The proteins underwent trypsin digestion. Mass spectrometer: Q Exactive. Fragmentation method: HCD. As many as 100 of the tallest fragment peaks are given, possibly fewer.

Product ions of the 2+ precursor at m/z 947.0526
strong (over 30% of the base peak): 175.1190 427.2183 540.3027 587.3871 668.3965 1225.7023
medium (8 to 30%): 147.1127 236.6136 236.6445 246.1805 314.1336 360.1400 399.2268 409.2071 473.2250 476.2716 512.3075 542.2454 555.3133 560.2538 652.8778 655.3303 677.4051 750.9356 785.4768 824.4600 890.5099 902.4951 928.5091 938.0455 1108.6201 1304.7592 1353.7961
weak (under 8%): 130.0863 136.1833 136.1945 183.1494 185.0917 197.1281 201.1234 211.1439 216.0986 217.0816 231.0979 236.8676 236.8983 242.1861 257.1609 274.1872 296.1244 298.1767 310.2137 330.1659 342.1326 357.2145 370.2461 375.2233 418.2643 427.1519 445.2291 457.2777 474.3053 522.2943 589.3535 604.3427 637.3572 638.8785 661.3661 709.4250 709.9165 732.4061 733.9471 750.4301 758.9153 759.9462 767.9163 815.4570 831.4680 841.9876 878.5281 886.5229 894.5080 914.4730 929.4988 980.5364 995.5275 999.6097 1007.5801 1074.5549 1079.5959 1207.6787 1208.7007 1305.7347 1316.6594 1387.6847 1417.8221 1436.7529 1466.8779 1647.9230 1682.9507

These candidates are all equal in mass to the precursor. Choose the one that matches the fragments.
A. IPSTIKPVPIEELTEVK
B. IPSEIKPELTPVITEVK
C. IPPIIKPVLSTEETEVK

Candidate B: IPSEIKPELTPVITEVK.

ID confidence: 0.99
Marked peaks: 147.1127 -> y1; 246.1805 -> y2; 375.2233 -> y3; 476.2716 -> y4; 589.3535 -> y5; 785.4768 -> y7; 886.5229 -> y8; 999.6097 -> y9; 1225.7023 -> y11; 1353.7961 -> y12; 677.4051 -> y12²⁺; 1466.8779 -> y13; 733.9471 -> y13²⁺; 1682.9507 -> y15; 841.9876 -> y15²⁺; 890.5099 -> y16²⁺; 211.1439 -> b2; 298.1767 -> b3; 427.2183 -> b4; 540.3027 -> b5; 668.3965 -> b6; 1007.5801 -> b9; 1108.6201 -> b10; 1304.7592 -> b12; 652.8778 -> b12²⁺; 1417.8221 -> b13; 709.4250 -> b13²⁺; 759.9462 -> b14²⁺; 1647.9230 -> b15; 824.4600 -> b15²⁺; 130.0863 -> y1-NH3; 357.2145 -> y3-H2O; 1207.6787 -> y11-H2O; 604.3427 -> y11-H2O²⁺; 409.2071 -> b4-H2O; 522.2943 -> b5-H2O; 750.9356 -> b14-H2O²⁺; 815.4570 -> b15-H2O²⁺; 183.1494 -> a2; 399.2268 -> a4; 512.3075 -> a5; 938.0455 -> p-H2O²⁺; 185.0917 -> internal PS; 197.1281 -> internal PV; 217.0816 -> internal SE; 231.0979 -> internal TE; 242.1861 -> internal IK; 296.1244 -> internal PSE-H2O; 310.2137 -> internal PVI; 314.1336 -> internal PSE; 330.1659 -> internal SEI; 555.3133 -> internal PSEIK; 637.3572 -> internal PELTPV